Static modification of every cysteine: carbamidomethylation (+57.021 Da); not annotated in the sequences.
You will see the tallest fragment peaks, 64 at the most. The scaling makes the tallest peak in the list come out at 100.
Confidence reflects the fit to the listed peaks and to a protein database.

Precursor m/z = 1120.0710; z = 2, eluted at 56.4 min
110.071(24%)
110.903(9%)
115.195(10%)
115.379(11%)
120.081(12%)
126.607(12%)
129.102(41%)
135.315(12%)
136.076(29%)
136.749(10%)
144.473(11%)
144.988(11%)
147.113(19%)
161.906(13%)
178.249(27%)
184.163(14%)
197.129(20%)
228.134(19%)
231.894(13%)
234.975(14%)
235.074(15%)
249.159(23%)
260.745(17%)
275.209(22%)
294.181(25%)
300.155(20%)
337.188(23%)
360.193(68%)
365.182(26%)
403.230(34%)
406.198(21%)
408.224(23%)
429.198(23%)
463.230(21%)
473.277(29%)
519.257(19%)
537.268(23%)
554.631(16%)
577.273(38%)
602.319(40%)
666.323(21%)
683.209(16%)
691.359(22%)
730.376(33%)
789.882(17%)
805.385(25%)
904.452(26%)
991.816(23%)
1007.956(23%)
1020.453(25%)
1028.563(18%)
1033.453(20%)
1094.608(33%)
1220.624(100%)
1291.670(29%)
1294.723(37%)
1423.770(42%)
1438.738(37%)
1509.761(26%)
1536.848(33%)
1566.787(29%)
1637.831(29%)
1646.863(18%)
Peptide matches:
#1 [+26.0157]-GIYLEAGAFAPGSYASLQEIR [uncertain]
Measured neutral mass: 2238.127 Da
Assignments:
- y11, 1220.62
- y12, 1291.67
- y13, 1438.74
- y14, 1509.76
- y15, 1566.79
- y16, 1637.83
- b2, 197.13
- b3, 360.19
- b4, 473.28
- b5, 602.32
- b7, 730.38
- internal-YLE, 406.20
- immonium F, 120.08
- immonium Y, 136.08

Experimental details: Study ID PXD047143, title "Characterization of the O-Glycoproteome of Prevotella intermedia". This sample is of Prevotella intermedia ATCC 25611 = DSM 20706 origin. Experimental condition: strain: ATCC 25611. The digestion used trypsin. The mass spectrometer was Orbitrap Fusion Lumos.